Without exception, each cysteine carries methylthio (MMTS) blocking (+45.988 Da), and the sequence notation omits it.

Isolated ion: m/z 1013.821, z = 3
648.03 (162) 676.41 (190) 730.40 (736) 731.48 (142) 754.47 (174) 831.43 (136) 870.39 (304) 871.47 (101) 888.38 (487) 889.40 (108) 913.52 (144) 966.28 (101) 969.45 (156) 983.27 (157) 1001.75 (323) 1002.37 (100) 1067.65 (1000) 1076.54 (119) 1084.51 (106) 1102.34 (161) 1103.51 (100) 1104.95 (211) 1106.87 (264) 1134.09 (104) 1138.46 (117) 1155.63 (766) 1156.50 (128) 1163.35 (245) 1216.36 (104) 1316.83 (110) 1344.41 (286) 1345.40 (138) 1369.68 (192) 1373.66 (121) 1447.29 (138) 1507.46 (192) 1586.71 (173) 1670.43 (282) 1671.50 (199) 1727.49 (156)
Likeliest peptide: GPEPLQNYMDAQYYGPITIGTPPQNFK (90%)
Chemical formula: C139H203N33O42S
Monoisotopic mass: 3038.4484 Da
Share of listed intensity explained: 78%
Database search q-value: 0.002
Protein match: Peptidase A1 domain-containing protein (BEMITA_LOCUS9366, A0A9P0AFT4)
Protein's organism: Bemisia tabaci
Fragment matches: 730.40: y6 | 831.43: y7 +T | 888.38: y8 +G | 1001.75: y9 +I | 1102.34: y10 +T | 1369.68: y13 +GPI | 1216.36: b11 | 1344.41: b12 +Q | 1507.46: b13 +Y | 754.47: b13++ | 1670.43: b14 +Y | 1727.49: b15 +G | 969.45: b17++ +PI | 1076.54: b19++ +TI | 1104.95: b20++ +G | 1155.63: b21++ +T | 1316.83: b24++ +PPQ | 1373.66: b25++ +N | 1447.29: b26++ +F | 1084.51: y10-H2O | 676.41: y13-H2O++ | 1067.65: b19-H2O++ | 1002.37: a9 | 731.48: y6 M+1 | 889.40: y8 M+1 | 1103.51: y10 M+1 | 1345.40: b12 M+1 | 1671.50: b14 M+1

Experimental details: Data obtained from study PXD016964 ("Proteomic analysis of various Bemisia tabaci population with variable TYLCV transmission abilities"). In terms of species, the sample is from Bemisia tabaci. Sample details: material: whole adult insects; medium: cotton seedlings. Cleavage enzyme: trypsin. For these measurements the instrument was LTQ Orbitrap Velos. Low-resolution MS/MS; allow 0.5 m/z on fragment masses.